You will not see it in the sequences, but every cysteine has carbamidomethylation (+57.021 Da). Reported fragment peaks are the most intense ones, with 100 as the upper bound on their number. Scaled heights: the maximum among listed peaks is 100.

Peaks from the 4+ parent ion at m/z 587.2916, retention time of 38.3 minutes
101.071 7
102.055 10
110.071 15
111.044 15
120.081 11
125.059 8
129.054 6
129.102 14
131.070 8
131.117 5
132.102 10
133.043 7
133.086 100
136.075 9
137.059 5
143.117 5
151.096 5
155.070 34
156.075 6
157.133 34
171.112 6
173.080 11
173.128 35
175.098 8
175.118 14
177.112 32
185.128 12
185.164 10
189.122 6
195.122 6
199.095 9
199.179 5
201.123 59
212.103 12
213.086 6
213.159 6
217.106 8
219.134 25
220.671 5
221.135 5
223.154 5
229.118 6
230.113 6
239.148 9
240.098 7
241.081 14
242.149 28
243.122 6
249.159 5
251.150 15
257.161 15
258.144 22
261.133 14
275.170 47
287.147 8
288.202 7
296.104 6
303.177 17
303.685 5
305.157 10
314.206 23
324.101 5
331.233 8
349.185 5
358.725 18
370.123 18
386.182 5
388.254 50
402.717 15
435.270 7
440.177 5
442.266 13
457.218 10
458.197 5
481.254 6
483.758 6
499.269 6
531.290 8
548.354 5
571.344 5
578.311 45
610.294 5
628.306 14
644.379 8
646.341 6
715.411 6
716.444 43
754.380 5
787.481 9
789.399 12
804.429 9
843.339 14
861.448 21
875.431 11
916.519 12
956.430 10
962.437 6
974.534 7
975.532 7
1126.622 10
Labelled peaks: 175.118 is y1 +R; 288.202 is y2 +L; 715.411 is y7; 483.758 is y9 2+ +NH; 646.341 is y12 2+ +DPL; 754.380 is y14 2+ +SE; 251.150 is b2 +HL; 499.269 is b4 +FT; 628.306 is b5 +E; 531.290 is y10-H2O 2+; 481.254 is b4-H2O; 610.294 is b5-H2O; 223.154 is a2; 102.055 is E immonium; 110.071 is H immonium; 120.081 is F immonium
Best match: HLFTEPNSEDPLNHDAAAVLR, probable, 90%
Modifications: none | Calculated mass: 2345.1400 Da | Precursor mass error: -1.2 ppm | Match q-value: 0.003 | Protein: NEDD8-conjugating enzyme Ubc12 (RCE1, Q9SDY5) | Location: 136-156 | Species: Arabidopsis thaliana | Observed mass: 2345.137 Da | Termini: one end was not made by the enzyme

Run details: Organism of origin: Arabidopsis thaliana. Experimental condition: material: anthers; time: flower stage 12-15; genotype: QQS overexpression (35S:QQS-Flag); extract: anti-FLAG immunoprecipitation. The peptides come from proteins digested with trypsin. Note that the data were acquired on LTQ with HCD fragmentation.